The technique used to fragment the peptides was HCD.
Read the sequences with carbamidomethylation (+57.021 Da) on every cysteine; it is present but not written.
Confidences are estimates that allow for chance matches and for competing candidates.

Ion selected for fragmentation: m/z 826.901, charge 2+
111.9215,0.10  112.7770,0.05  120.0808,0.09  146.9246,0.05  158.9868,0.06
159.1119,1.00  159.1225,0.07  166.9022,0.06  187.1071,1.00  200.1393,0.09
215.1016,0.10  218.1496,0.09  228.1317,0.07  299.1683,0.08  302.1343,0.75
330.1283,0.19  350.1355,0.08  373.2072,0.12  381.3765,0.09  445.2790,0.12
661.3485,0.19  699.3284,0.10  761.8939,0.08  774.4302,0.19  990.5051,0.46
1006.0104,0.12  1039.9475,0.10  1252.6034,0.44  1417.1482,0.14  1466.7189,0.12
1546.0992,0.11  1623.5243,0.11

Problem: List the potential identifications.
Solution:
1. SVDVDFTDLSENLAK (prob. 0.99)

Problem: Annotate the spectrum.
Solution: y2 = 218.1496, y4 = 445.2790, y6 = 661.3485, y7 = 774.4302, y9 = 990.5051, y11 = 1252.6034, y13 = 1466.7189, b2 = 187.1071, b3 = 302.1343, y2-H2O = 200.1393, a2 = 159.1119, int. VD = 215.1016, int. NL = 228.1317, int. NLA = 299.1683, int. DVD = 330.1283, Imm-F = 120.0808

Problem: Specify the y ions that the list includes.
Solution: y2, y4, y6, y7, y9, y11 and y13.

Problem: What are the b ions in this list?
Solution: b2 and b3.

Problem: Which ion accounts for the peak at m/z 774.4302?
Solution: Identity of m/z 774.4302: y7 - the last 7 residues (LSENLAK), charge 1+.